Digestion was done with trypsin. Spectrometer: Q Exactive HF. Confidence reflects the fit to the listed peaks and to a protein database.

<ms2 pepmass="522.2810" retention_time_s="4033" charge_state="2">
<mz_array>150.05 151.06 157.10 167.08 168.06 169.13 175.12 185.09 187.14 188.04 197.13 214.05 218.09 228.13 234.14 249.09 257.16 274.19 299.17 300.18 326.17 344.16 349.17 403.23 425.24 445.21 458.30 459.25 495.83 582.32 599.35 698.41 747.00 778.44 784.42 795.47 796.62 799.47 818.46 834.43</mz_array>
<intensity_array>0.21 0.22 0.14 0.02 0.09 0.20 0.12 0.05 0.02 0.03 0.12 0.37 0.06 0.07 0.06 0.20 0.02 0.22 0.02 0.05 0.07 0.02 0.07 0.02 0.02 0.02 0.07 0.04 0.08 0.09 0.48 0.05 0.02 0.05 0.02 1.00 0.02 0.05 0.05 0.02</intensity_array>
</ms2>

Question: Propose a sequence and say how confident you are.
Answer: TM(ox)PVPVEVR, probability 0.99

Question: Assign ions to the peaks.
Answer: 175.12: y1, 274.19: y2, 403.23: y3, 599.35: y5, 300.18: y5^2, 698.41: y6, 795.47: y7, 249.09: b2, 445.21: b4, 257.16: y2-17, 582.32: y5-17, 778.44: y7-17, 185.09: b2-64, 169.13: int(PV-28), 197.13: int(PV), 326.17: int(PVE), 344.16: int(M(ox)PV), 425.24: int(VPVE)

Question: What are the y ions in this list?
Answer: y1, y2, y3, y5, y6 and y7.

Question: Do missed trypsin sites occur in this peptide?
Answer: Missed sites: 0.